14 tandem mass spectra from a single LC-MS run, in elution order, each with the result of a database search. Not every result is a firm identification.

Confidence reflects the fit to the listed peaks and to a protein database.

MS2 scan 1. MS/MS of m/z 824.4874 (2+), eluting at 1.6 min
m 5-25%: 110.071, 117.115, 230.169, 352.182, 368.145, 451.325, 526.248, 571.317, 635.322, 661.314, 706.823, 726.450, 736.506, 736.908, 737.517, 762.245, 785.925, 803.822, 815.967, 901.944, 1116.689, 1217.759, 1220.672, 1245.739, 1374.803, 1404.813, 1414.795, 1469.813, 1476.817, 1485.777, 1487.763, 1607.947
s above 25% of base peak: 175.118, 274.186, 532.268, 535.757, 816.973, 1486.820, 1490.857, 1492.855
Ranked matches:
1. (+304.21)-K(+304.21)IHEEEVR	99%
Modified residues: a TMTpro tag on the N-terminus and a TMTpro tag on K1
Bond coverage: 6 of 7
Neutral mass: 1646.960 Da
Assigned peaks:
- 110.071: imm. H
- 175.118: y1
- 274.186: y2
- 532.268: y4
- 661.314: y5
- 737.517: b1
- 815.967: precursor-17^2+
- 1116.689: b4
- 1245.739: b5
- 1374.803: b6

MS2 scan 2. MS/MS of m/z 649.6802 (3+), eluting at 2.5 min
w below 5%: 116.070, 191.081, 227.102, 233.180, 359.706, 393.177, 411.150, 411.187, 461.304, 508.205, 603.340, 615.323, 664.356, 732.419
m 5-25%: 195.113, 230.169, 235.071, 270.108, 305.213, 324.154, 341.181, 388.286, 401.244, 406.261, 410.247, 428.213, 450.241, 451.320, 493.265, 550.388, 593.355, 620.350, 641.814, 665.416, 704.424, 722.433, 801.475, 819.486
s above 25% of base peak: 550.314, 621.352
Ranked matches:
1. (+304.21)-TQSPEFEAQSSK(+304.21)	85%
Modified residues: a TMTpro tag on the N-terminus and a TMTpro tag on K12
Bond coverage: 4 of 11
Neutral mass: 1946.019 Da
Assigned peaks:
- 305.213: tag ion
- 406.261: b1
- 451.320: y1
- 593.355: a3
- 603.340: b3-18
- 615.323: y8^2+
- 621.352: b3

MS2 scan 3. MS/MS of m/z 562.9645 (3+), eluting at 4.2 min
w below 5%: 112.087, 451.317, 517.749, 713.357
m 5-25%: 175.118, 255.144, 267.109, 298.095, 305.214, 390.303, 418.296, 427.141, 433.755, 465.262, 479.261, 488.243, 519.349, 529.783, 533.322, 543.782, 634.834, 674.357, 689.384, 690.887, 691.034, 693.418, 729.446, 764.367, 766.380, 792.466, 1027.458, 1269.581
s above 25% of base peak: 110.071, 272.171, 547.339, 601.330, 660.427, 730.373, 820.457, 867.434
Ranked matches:
1. (+304.21)-LEIC(+57.02)HEISEPR	99%
Modified residues: a TMTpro tag on the N-terminus and carbamidomethylation on C4
Bond coverage: 9 of 10
Neutral mass: 1685.872 Da
Assigned peaks:
- 110.071: imm. H
- 112.087: imm. R-17
- 175.118: y1
- 255.144: y2-17
- 267.109: int HE
- 272.171: y2
- 298.095: int C(+57.02)H
- 305.214: tag ion
- 390.303: a1
- 418.296: b1
- 427.141: int C(+57.02)HE
- 479.261: b5^2+
- 488.243: y4
- 519.349: a2
- 543.782: b6^2+
- 547.339: b2
- 601.330: y5
- 634.834: b8-18^2+
- 660.427: b3
- 730.373: y6
- 820.457: b4
- 867.434: y7
- 1027.458: y8
- 1269.581: y10

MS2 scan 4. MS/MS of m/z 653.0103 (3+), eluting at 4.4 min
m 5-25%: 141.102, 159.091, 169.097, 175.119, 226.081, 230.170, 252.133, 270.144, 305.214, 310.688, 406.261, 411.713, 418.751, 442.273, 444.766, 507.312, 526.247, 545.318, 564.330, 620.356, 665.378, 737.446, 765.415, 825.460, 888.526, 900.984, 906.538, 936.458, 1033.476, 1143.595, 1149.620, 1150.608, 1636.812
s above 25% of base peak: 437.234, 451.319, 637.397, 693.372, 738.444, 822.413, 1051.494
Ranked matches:
1. (+304.21)-TTGEENDPATWK(+304.21)	99%
Modified residues: a TMTpro tag on the N-terminus and a TMTpro tag on K12
Bond coverage: 10 of 11
Neutral mass: 1956.009 Da
Assigned peaks:
- 141.102: int PA-28
- 159.091: imm. W
- 169.097: int PA
- 252.133: int PAT-18
- 270.144: int PAT
- 305.214: tag ion
- 310.688: y2-17^2+
- 406.261: b1
- 444.766: y5-18^2+
- 451.319: y1
- 507.312: b2
- 564.330: b3
- 637.397: y2
- 665.378: a4
- 693.372: b4
- 738.444: y3
- 822.413: b5
- 888.526: y5-18
- 906.538: y5
- 936.458: b6
- 1033.476: b7-18

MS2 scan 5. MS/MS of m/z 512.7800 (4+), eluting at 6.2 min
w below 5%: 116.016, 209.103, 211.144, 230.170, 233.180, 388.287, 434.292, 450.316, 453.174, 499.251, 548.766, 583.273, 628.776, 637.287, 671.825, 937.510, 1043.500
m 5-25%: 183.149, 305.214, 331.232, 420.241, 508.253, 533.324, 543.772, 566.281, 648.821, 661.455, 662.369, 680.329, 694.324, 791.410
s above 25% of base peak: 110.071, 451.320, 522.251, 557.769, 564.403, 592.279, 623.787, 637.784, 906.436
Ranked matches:
1. (+304.21)-DLEEDHAC(+57.02)IPIK(+304.21)	99%
Modified residues: a TMTpro tag on the N-terminus, carbamidomethylation on C8 and a TMTpro tag on K12
Bond coverage: 11 of 11
Neutral mass: 2047.091 Da
Assigned peaks:
- 110.071: imm. H
- 183.149: int IP-28
- 209.103: int HA
- 211.144: int IP
- 305.214: tag ion
- 331.232: y3^2+
- 420.241: b1
- 434.292: y1-17
- 451.320: y1
- 453.174: int EDHA
- 522.251: b6^2+
- 533.324: b2
- 548.766: b7-18^2+
- 557.769: b7^2+
- 564.403: y2
- 628.776: b8-18^2+
- 637.784: b8^2+
- 661.455: y3
- 662.369: b3
- 694.324: b9^2+
- 791.410: b4
- 906.436: b5
- 1043.500: b6

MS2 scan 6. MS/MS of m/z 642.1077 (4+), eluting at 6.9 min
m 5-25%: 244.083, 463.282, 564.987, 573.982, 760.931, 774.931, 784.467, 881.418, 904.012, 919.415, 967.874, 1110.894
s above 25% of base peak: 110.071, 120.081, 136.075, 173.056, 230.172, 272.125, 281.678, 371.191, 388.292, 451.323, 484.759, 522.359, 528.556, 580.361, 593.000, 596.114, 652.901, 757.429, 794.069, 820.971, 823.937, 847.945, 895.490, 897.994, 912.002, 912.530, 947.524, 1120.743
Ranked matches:
1. (+304.21)-EAATLEVERPLPM(+15.99)EVEK(+304.21)	60%
Neutral mass: 2564.402 Da
Assigned peaks:
- 281.678: y2-18^2+
- 451.323: y1
- 580.361: y2
- 757.429: b11^2+

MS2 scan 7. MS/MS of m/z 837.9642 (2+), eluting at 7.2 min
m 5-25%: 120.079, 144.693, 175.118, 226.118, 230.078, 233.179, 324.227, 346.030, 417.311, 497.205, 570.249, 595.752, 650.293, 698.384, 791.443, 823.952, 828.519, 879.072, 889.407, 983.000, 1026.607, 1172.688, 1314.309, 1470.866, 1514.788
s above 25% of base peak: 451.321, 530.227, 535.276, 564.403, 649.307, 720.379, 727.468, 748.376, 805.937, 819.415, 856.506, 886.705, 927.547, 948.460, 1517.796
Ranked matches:
1. (+304.21)-DDNVAEYLK(+304.21)	99%
Modified residues: a TMTpro tag on the N-terminus and a TMTpro tag on K9
Bond coverage: 7 of 8
Neutral mass: 1673.914 Da
Assigned peaks:
- 230.078: int DN
- 451.321: y1
- 535.276: b2
- 564.403: y2
- 649.307: b3
- 720.379: a4
- 727.468: y3
- 748.376: b4
- 819.415: b5
- 856.506: y4
- 927.547: y5
- 948.460: b6
- 1026.607: y6

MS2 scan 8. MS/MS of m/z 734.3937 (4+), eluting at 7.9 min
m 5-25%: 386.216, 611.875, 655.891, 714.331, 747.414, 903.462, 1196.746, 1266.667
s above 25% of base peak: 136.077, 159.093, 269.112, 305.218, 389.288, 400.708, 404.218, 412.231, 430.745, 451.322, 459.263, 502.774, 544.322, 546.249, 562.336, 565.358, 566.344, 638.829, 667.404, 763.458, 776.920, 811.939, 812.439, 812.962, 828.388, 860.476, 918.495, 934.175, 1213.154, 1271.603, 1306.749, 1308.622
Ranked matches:
1. (+304.21)-K(+304.21)EGEAVSAGDALC(+57.02)EIETDK(+304.21)	90%
Modified residues: a TMTpro tag on the N-terminus, a TMTpro tag on K1, carbamidomethylation on C13 and a TMTpro tag on K19
Bond coverage: 7 of 18
Neutral mass: 2933.546 Da
Assigned peaks:
- 305.218: tag ion
- 451.322: y1
- 562.336: b5^2+
- 566.344: y2
- 611.875: b6^2+
- 667.404: y3
- 776.920: b10^2+
- 812.439: b11^2+
- 860.476: b12-17^2+

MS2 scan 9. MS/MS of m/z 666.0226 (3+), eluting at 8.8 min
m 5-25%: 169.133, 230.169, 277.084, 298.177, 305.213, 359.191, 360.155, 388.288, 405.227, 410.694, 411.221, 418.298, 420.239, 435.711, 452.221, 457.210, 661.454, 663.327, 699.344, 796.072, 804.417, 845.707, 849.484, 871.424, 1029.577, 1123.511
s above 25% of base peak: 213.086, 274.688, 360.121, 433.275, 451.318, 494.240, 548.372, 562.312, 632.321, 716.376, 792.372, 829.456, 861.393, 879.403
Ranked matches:
1. (+304.21)-DENESPFPDIPK(+304.21)	99%
Modified residues: a TMTpro tag on the N-terminus and a TMTpro tag on K12
Bond coverage: 8 of 11
Neutral mass: 1995.046 Da
Assigned peaks:
- 274.688: y2^2+
- 305.213: tag ion
- 360.155: int FPD
- 420.239: b1
- 451.318: y1
- 548.372: y2
- 661.454: y3
- 663.327: b3
- 792.372: b4
- 861.393: b5-18
- 879.403: b5
- 1123.511: b7
Probable second peptide in the scan: (+304.21)-GAEEM(+15.99)ETVIPVDVMR, 3+, precursor 666.01. Ions: y3 405.227, b2 433.275, b3 562.312, y6 716.376, y7 829.456, y9 1029.577

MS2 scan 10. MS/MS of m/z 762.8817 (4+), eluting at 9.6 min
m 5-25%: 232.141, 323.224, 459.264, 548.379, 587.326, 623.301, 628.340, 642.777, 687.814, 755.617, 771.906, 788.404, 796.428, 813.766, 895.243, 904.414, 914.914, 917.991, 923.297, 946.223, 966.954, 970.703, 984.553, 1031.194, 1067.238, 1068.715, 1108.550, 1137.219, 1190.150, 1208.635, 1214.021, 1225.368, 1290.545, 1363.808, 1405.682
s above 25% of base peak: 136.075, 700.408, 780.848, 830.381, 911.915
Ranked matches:
1. (+304.21)-VVNDDC(+57.02)THEADVYIENGIIQQVGR	90%
Modified residues: a TMTpro tag on the N-terminus and carbamidomethylation on C6
Bond coverage: 10 of 23
Neutral mass: 3047.498 Da
Assigned peaks:
- 136.075: imm. Y
- 232.141: y2
- 459.264: y4
- 587.326: y5
- 623.301: b8^2+
- 687.814: b9^2+
- 700.408: y6
- 780.848: b11^2+
- 830.381: b12^2+
- 911.915: b13^2+
- 984.553: y9

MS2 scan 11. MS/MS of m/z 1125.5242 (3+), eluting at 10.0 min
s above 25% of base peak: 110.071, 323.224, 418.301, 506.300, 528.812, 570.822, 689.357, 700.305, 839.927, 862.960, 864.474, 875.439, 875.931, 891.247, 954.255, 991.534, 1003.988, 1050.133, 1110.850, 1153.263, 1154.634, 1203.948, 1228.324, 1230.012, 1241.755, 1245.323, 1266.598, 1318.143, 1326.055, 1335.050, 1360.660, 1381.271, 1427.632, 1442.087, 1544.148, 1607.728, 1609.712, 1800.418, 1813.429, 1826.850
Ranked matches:
1. (+304.21)-NIIEATHMYDNAAEAC(+57.02)STTEEVFNSPR	60%
Neutral mass: 3373.551 Da
Assigned peaks:
- 110.071: imm. H
- 689.357: b9^2+
- 1266.598: y11

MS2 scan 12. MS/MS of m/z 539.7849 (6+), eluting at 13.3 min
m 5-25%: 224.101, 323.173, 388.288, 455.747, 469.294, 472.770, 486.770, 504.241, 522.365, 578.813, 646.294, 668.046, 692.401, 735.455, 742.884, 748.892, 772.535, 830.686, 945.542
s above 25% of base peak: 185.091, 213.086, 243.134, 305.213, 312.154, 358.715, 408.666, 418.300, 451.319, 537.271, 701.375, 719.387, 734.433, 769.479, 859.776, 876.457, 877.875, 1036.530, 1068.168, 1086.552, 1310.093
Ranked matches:
1. (+304.21)-LEGDLTGPSVGVEVPDVELEC(+57.02)PDAK(+304.21)	60%
Neutral mass: 3232.666 Da
Assigned peaks:
- 305.213: tag ion
- 312.154: int VPD
- 358.715: y4-18^2+
- 418.300: b1
- 451.319: y1
- 522.365: y2
- 701.375: b4-18
- 719.387: b4
- 734.433: y4
- 876.457: y5-18

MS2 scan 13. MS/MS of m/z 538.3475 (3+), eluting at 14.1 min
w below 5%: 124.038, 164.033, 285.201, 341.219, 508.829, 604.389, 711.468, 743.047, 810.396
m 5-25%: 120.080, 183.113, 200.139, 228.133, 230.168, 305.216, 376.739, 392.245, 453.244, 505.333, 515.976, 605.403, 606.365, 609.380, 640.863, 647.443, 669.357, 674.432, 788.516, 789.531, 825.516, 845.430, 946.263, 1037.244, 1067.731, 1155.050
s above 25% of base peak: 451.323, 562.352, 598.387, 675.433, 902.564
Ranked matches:
1. (+304.21)-SIGILNIFK(+304.21)	99%
Modified residues: a TMTpro tag on the N-terminus and a TMTpro tag on K9
Bond coverage: 8 of 8
Neutral mass: 1612.021 Da
Assigned peaks:
- 120.080: imm. F
- 200.139: int LN-28
- 228.133: int LN
- 305.216: tag ion
- 341.219: int ILN
- 392.245: b1
- 451.323: y1
- 505.333: b2
- 562.352: b3
- 598.387: y2
- 647.443: a4
- 675.433: b4
- 711.468: y3
- 788.516: b5
- 825.516: y4
- 902.564: b6

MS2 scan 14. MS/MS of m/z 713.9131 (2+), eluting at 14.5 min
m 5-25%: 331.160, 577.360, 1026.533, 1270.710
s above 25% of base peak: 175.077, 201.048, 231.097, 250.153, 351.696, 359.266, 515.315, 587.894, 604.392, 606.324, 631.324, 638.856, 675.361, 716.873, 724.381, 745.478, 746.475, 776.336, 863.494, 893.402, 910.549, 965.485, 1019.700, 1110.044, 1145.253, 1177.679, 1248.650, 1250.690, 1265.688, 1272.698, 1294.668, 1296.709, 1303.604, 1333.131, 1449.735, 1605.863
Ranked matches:
1. (+304.21)-WLVC(+57.02)YLLR	90%
Modified residues: a TMTpro tag on the N-terminus and carbamidomethylation on C4
Bond coverage: 3 of 7
Neutral mass: 1425.812 Da
Assigned peaks:
- 724.381: y5
- 863.494: b4
- 1026.533: b5

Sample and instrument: The specimen is from Homo sapiens. Experimental condition: run type: fraction series; material: spinal cord tissue; extract: high-pH reversed-phase peptide fraction; fraction: 57. Proteins were cut into peptides with trypsin. Fragmentation was carried out by HCD, with Orbitrap Astral as the instrument.